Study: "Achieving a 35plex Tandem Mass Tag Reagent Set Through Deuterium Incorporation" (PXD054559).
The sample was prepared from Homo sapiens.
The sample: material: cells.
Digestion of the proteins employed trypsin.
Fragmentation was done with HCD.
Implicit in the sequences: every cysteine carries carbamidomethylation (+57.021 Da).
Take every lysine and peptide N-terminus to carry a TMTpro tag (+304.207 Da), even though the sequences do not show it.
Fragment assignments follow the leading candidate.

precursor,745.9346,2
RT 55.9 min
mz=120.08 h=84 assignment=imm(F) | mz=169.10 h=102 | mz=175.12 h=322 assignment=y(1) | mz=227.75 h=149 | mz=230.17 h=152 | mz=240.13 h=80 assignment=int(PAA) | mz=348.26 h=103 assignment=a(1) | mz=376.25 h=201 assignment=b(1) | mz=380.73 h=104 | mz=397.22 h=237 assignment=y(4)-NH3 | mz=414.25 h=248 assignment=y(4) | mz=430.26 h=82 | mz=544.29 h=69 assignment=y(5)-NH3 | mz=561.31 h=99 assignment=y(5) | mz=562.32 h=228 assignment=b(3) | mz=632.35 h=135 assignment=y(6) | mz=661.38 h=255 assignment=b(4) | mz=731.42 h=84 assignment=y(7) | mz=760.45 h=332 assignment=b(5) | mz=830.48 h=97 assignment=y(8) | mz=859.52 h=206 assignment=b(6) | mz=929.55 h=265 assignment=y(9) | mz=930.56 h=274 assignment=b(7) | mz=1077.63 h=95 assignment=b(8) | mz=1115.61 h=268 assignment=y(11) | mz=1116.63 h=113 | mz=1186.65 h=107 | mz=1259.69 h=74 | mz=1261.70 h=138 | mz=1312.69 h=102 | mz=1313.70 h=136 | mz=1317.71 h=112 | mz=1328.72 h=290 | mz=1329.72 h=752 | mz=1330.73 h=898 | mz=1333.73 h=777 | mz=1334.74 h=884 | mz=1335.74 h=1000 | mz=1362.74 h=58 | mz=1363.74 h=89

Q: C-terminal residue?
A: R, that is, arginine.

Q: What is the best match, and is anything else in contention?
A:
* AGEVVVAFPAAR - 0.99

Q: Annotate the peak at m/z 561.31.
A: m/z 561.31 is assigned as y(5), that is, the last 5 residues (FPAAR), charge 1+.